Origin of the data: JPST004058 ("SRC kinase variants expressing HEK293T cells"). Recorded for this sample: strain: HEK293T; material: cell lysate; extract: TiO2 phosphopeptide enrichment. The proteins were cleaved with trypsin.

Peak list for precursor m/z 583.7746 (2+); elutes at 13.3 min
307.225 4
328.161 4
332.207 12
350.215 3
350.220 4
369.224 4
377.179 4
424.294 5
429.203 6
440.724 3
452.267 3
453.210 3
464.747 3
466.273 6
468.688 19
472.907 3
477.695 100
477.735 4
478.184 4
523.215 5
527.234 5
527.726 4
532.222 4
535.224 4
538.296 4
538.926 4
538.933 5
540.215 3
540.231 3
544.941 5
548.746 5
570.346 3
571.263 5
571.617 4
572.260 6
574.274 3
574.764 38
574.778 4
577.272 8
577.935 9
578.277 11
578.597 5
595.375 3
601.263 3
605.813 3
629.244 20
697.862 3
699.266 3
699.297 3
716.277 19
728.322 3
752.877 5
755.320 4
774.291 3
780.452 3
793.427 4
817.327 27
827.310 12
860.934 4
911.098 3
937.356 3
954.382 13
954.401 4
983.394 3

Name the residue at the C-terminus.
The residue is arginine (R).

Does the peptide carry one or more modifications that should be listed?
Yes, report phosphorylation on Y8.

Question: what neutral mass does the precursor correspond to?
Neutral mass = 2 × (m/z − 1.00728) = 1165.535 Da.

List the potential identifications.
LVHTSPNY(+79.97)R, probability 99%

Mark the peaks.
477.695 y7²⁺
574.764 precursor-H2O²⁺
817.327 y6
629.244 y4
716.277 y5
468.688 y7-H2O²⁺
954.382 y7
332.207 b3-H2O
527.234 y8²⁺
350.220 b3
538.296 b5
937.356 y7-NH3

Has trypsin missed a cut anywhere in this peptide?
Zero missed sites.

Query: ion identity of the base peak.
m/z 477.695 is assigned as y7²⁺, that is, the last 7 residues (HTSPNYR), charge 2+.

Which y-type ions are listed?
y4, y5, y6, y7 and y8.

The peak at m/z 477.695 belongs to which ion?
Peak at m/z 477.695, assigned y7²⁺: the last 7 residues (HTSPNYR), charge 2+.